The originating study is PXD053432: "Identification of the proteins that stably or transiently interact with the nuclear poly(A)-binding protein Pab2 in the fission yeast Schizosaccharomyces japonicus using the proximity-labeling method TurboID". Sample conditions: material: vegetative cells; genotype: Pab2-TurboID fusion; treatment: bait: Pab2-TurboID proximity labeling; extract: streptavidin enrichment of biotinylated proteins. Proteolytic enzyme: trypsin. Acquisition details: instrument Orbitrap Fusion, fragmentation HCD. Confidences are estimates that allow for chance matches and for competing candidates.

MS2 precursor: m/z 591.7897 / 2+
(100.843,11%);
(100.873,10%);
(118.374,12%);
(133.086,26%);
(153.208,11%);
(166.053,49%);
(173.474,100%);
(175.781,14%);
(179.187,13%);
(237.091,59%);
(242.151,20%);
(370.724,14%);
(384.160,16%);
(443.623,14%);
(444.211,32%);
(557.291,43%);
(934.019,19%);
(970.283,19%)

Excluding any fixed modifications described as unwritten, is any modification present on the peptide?
Yes; oxidation on M10.

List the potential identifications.
ISDQILEFAM(+15.99)
Confidence in the match: 0.99

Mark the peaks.
y1 166.053, y2 237.091, y3 384.160, b4 444.211, b5 557.291, internal QI 242.151

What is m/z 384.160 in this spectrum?
You are looking at y3 at m/z 384.160, which corresponds to the last 3 residues (FAM), charge 1+.

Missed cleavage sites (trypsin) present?
There are none.

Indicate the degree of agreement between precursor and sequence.
The m/z calculates to 591.7892, so the error is +0.9 ppm.